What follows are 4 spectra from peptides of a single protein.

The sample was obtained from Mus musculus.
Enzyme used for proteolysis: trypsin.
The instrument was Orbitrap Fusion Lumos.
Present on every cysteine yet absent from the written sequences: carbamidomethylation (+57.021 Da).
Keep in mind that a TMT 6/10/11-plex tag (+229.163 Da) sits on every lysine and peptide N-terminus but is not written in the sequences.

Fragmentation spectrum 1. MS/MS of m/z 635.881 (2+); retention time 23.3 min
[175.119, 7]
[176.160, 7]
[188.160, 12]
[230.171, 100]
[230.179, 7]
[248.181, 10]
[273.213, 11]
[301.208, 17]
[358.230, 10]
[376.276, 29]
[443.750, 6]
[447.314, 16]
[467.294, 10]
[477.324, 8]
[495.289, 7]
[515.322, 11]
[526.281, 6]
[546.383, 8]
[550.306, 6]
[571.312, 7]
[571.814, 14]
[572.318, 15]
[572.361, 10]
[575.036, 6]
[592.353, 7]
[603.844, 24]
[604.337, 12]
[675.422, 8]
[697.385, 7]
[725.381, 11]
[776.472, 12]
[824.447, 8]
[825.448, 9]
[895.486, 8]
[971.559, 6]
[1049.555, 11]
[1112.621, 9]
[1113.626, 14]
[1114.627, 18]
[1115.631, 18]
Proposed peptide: AGHTEVAK (firm)
Identified fragments: cleaved tag 230.171; y1+ 376.276; b1+ 301.208; y2+ 447.314; y5+ 776.472; a1+ 273.213; b5+ 725.381; b2+ 358.230; a3+ 467.294; b7+ 895.486; y4+ 675.422; y3+ 546.383; b6+ 824.447; a5+ 697.385; b3+ 495.289

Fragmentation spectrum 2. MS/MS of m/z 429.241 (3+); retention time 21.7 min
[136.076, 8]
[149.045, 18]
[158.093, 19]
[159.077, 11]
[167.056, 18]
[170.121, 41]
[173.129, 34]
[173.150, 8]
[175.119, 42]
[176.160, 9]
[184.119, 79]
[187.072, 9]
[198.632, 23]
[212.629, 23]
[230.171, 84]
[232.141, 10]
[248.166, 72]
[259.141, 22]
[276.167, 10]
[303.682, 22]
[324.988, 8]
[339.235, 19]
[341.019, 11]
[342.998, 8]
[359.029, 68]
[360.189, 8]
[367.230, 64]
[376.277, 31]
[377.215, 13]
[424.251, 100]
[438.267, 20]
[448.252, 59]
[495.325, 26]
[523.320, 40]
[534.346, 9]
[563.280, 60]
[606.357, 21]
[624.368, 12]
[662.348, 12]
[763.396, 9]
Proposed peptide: HGVTVDATTR (firm)
Identified fragments: b2+ 424.251; cleaved tag 230.171; b1++ 184.119; b1+ 367.230; y5+ 563.280; y4+ 448.252; y1+ 175.119; b3+ 523.320; a3+ 495.325; b2++ 212.629; b4-H2O++ 303.682; y2-NH3+ 259.141; b4-H2O+ 606.357; a1+ 339.235; y1-NH3+ 158.093; y3+ 377.215; b4+ 624.368; y6+ 662.348; DA-CO internal 159.077; y2+ 276.167; y7+ 763.396; DA internal 187.072; y3-NH3+ 360.189

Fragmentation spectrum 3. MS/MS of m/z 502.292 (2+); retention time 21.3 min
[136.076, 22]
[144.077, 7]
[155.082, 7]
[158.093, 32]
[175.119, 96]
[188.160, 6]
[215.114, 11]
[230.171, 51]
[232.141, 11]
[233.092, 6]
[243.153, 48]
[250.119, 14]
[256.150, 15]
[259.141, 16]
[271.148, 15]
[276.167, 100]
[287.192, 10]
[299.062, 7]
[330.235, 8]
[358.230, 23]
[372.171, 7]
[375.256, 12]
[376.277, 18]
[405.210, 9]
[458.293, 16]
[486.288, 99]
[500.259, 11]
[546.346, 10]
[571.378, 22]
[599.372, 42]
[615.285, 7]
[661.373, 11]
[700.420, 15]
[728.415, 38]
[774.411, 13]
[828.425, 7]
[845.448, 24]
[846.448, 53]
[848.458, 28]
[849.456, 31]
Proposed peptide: GAQIETR (firm)
Identified fragments: y2+ 276.167; b3+ 486.288; y1+ 175.119; cleaved tag 230.171; b4+ 599.372; b5+ 728.415; y1-NH3+ 158.093; b2+ 358.230; a4+ 571.378; a3+ 458.293; y2-NH3+ 259.141; a5+ 700.420; b1+ 287.192; y3+ 405.210; a2+ 330.235

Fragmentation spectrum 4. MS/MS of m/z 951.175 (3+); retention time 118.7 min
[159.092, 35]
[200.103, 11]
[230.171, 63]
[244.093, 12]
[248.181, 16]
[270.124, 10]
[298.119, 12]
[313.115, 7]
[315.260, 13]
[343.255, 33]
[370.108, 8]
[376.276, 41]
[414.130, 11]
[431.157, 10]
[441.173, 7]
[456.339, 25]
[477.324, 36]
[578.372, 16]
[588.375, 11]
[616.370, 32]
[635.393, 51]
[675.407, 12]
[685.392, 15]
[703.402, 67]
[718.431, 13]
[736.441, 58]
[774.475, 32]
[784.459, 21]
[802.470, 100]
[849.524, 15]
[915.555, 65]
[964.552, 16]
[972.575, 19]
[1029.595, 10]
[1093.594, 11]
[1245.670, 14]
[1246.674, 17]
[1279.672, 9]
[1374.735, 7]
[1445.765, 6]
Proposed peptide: LLCSVIGGTDQAQWEDITGTTK (firm)
Identified fragments: b5+ 802.470; b4+ 703.402; b6+ 915.555; cleaved tag 230.171; y5+ 736.441; y4+ 635.393; y1+ 376.276; y2+ 477.324; imm(W) 159.092; b1+ 343.255; b3+ 616.370; a5+ 774.475; b2+ 456.339; b5-H2O+ 784.459; b7+ 972.575; b10+ isotope 1246.674; y7+ 964.552; y3+ 578.372; b4-H2O+ 685.392; y6+ 849.524; b10+ 1245.670; a1+ 315.260; y5-H2O+ 718.431; DQ internal 244.093; a4+ 675.407; QA internal 200.103; y8+ 1093.594; a3+ 588.375; b8+ 1029.595; WED internal 431.157; y9+ 1279.672

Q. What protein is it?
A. Ankyrin-1 (Ank1, Q02357).